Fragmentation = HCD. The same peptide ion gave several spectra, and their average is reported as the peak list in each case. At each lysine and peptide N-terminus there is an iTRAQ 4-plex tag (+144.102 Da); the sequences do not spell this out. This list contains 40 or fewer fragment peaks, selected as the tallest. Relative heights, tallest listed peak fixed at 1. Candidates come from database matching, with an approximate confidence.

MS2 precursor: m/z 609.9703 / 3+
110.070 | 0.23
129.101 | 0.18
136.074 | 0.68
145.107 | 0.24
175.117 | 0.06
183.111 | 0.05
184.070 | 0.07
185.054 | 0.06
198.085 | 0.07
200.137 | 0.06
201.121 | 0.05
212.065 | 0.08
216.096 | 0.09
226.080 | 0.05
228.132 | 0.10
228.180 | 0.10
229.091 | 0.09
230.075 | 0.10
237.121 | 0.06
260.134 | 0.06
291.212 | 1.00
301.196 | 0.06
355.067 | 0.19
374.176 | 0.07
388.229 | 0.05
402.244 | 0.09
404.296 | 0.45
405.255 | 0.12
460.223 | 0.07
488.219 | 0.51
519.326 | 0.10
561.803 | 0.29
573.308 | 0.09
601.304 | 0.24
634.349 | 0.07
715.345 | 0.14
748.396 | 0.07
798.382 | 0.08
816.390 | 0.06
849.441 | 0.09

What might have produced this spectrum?
DNNINTYTNDDIK
Reliability: 99%
Alternatives: none

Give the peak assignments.
imm(Y): 136.074
intact tag: 145.107
internal NT-H2O: 198.085
internal NI-CO: 200.137
internal NT: 216.096
internal NI: 228.132
internal NN: 229.091
internal ND: 230.075
b1: 260.134
y1: 291.212
b2: 374.176
y2: 404.296
a3: 460.223
b3: 488.219
y3: 519.326
a4: 573.308
b4: 601.304
y4: 634.349
b5: 715.345
y5: 748.396
b6-H2O: 798.382
b6: 816.390
y6: 849.441

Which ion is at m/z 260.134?
The signal at m/z 260.134 is annotated b1: the first residue (D), charge 1+.

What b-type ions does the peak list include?
b1, b2, b3, b4, b5 and b6.

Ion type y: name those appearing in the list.
y1, y2, y3, y4, y5 and y6.